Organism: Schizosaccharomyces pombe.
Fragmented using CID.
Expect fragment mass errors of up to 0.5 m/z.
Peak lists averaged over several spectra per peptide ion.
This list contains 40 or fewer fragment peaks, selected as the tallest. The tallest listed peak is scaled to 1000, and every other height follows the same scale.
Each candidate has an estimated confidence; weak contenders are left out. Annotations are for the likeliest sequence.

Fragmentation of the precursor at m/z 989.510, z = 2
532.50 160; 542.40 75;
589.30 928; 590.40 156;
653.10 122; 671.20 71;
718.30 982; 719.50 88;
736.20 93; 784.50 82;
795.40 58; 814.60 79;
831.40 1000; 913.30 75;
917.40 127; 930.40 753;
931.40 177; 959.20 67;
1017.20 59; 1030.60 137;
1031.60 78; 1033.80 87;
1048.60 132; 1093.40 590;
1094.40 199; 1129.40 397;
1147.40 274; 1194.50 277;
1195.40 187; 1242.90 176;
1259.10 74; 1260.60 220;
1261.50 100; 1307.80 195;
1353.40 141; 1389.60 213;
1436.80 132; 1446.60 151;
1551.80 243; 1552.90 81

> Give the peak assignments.
532.50 = y5 | 542.40 = b5 | 589.30 = y6 | 590.40 = y6 iso1 | 671.20 = b6 | 718.30 = y7 | 784.50 = b7 | 814.60 = y8-NH3 | 831.40 = y8 | 913.30 = y9-NH3 | 930.40 = y9 | 931.40 = y9 iso1 | 1030.60 = b9-H2O | 1031.60 = b9-H2O iso1 | 1048.60 = b9 | 1093.40 = y10 | 1094.40 = y10 iso1 | 1147.40 = b10 | 1194.50 = y11 | 1195.40 = y11 iso1 | 1260.60 = b11 | 1261.50 = b11 iso1 | 1307.80 = y12 | 1389.60 = b12 | 1436.80 = y13 | 1446.60 = b13 | 1551.80 = y14 | 1552.90 = y14 iso1

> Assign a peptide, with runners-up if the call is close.
ISLIDELTYVLEGGNADR
How sure: 99%
Competing matches: none in contention

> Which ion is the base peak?
m/z 831.40 is labelled y8, which refers to the last 8 residues (LEGGNADR), charge 1+.